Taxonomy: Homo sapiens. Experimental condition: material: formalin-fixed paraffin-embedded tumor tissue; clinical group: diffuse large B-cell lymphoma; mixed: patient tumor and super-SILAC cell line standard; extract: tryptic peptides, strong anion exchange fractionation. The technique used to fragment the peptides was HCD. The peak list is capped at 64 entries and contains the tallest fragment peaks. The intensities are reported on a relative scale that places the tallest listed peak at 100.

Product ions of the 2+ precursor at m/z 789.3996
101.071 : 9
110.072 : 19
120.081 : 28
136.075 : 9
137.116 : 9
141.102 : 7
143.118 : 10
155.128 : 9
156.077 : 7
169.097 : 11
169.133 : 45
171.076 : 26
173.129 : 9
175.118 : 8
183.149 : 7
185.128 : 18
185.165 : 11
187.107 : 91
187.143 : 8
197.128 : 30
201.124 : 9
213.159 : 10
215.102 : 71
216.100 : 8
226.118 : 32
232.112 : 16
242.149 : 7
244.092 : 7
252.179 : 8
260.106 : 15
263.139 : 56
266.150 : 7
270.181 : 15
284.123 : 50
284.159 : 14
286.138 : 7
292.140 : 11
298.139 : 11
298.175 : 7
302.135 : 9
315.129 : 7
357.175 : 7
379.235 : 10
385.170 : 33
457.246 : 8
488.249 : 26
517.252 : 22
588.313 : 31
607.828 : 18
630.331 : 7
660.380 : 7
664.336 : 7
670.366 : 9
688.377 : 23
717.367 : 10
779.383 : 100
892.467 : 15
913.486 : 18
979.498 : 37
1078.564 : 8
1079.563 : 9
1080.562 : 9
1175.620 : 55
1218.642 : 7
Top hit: DVSTPVSLPGHPQPF
Match probability: 0.99
Theoretical neutral mass: 1576.7886 Da
Explained intensity: 69%
Cleavages seen: 9 of 14
Annotation:
101.071 : 9 Imm-Q
110.072 : 19 Imm-H
120.081 : 28 Imm-F
136.075 : 9 ?
137.116 : 9 ?
141.102 : 7 ?
143.118 : 10 ?
155.128 : 9 ?
156.077 : 7 ?
169.097 : 11 ?
169.133 : 45 internal PV-CO
171.076 : 26 ?
173.129 : 9 internal SL-CO
175.118 : 8 ?
183.149 : 7 ?
185.128 : 18 ?
185.165 : 11 ?
187.107 : 91 a2
187.143 : 8 ?
197.128 : 30 internal PV
201.124 : 9 internal SL
213.159 : 10 ?
215.102 : 71 b2
216.100 : 8 ?
226.118 : 32 internal PQ
232.112 : 16 ?
242.149 : 7 ?
244.092 : 7 ?
252.179 : 8 ?
260.106 : 15 ?
263.139 : 56 y2
266.150 : 7 internal PVS-H2O
270.181 : 15 ?
284.123 : 50 b3-H2O
284.159 : 14 internal PVS
286.138 : 7 internal STP
292.140 : 11 internal PGH
298.139 : 11 ?
298.175 : 7 internal TPV
302.135 : 9 b3
315.129 : 7 ?
357.175 : 7 ?
379.235 : 10 ?
385.170 : 33 b4-H2O
457.246 : 8 ?
488.249 : 26 y4
517.252 : 22 internal PGHPQ
588.313 : 31 y11++
607.828 : 18 ?
630.331 : 7 ?
660.380 : 7 ?
664.336 : 7 ?
670.366 : 9 ?
688.377 : 23 ?
717.367 : 10 ?
779.383 : 100 y7
892.467 : 15 y8
913.486 : 18 ?
979.498 : 37 y9
1078.564 : 8 y10
1079.563 : 9 y10 13C
1080.562 : 9 y10 13C2
1175.620 : 55 y11
1218.642 : 7 ?